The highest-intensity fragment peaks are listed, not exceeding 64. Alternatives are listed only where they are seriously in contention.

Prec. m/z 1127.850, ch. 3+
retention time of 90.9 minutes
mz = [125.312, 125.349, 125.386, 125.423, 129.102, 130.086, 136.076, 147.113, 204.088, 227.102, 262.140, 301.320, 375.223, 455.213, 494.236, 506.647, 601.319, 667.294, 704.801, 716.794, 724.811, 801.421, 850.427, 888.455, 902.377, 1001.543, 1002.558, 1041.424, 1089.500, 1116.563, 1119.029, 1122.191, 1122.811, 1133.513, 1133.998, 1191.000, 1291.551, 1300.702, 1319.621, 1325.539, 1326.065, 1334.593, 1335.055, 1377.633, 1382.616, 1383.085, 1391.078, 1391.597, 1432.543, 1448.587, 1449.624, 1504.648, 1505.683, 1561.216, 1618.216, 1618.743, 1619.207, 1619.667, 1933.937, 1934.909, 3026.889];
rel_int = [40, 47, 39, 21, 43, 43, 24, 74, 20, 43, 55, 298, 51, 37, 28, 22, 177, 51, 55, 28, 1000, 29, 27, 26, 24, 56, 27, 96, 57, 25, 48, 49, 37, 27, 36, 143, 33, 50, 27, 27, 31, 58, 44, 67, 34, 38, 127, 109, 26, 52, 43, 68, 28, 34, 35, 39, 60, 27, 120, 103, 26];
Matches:
1. DAHRYGMRGMSADPEEYDLADLSSLPEIDK (0.90)
PTMs: none
Calculated mass: 3380.5289 Da
Share of listed intensity explained: 58%
Cleavages seen: 15 of 29
Neutral mass: 3380.528 Da
Peak assignments: 147.113 = y1, 262.140 = y2, 375.223 = y3, 601.319 = y5, 801.421 = y7, 888.455 = y8, 1001.543 = y9, 1116.563 = y10, 1300.702 = y12, 1933.937 = y17, 1089.500 = y29+++, 494.236 = b8++, 667.294 = b12++, 724.811 = b13++, 902.377 = b16++, 1041.424 = b18++, 1191.000 = b21++, 1334.593 = b24++, 1618.216 = b29++, 129.102 = y1-H2O, 130.086 = y1-NH3, 1326.065 = b24-NH3++, 1382.616 = b25-NH3++, 1122.191 = parent-NH3+++, 227.102 = PE internal, 455.213 = PEID internal, 136.076 = imm. Y

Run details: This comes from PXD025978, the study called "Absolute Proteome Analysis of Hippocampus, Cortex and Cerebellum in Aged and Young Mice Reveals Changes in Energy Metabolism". Sample species: Mus musculus. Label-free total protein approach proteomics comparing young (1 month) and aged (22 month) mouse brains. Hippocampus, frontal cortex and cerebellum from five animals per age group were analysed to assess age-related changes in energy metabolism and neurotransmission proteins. The sample: strain: C57BL/10J; extract: SDS lysate, MED FASP LysC and trypsin digest. The protein sample was treated with trypsin for digestion. These are HCD spectra acquired on Q Exactive HF.